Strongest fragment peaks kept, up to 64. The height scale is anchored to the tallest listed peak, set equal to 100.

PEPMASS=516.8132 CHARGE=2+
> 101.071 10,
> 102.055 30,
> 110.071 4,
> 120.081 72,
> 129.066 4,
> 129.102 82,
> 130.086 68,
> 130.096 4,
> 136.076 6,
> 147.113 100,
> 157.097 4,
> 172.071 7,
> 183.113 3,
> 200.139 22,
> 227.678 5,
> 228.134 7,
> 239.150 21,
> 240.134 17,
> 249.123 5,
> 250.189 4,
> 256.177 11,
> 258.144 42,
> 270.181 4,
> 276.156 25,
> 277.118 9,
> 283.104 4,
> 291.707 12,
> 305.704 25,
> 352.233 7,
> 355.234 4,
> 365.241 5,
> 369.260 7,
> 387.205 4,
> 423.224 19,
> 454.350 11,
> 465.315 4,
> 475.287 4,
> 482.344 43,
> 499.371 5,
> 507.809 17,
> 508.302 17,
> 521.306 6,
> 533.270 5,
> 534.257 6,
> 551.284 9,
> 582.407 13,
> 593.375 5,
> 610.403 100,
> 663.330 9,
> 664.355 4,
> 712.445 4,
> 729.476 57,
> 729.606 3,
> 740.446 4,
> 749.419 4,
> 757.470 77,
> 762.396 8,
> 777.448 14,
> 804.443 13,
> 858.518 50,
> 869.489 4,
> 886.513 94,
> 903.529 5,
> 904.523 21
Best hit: VRLIQFEK, probability 0.99
Formula: C48H81N13O12
Explained intensity: 84%
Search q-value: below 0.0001
Species: Homo sapiens
Precursor neutral mass: 1031.612 Da
Ion assignments: imm. Q at 101.071, imm. E at 102.055, imm. F at 120.081, y1-18 at 129.102, y1-17 at 130.086, y1 at 147.113, b2-17 at 239.150, int(FE-28) at 249.123, b2 at 256.177, y2-18 at 258.144, y2 at 276.156, int(FE) at 277.118, b5^2+ at 305.704, b3-17 at 352.233, int(LIQ) at 355.234, b3 at 369.260, y3 at 423.224, a4 at 454.350, b4-17 at 465.315, b4 at 482.344, p-18^2+ at 507.809, p-17^2+ at 508.302, y4-18 at 533.270, y4-17 at 534.257, y4 at 551.284, a5 at 582.407, b5-17 at 593.375, b5 at 610.403, a6 at 729.476, b6-17 at 740.446, b6 at 757.470, y6 at 777.448, a7 at 858.518, b7-17 at 869.489, b7 at 886.513

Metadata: Material from Homo sapiens was analysed. Experimental condition: material: brain; extract: sarkosyl-insoluble fraction; clinical group: Parkinson's disease; method: label-free LC-MS/MS, Q Exactive Plus. Proteolysis was carried out with trypsin. Fragmentation used: HCD.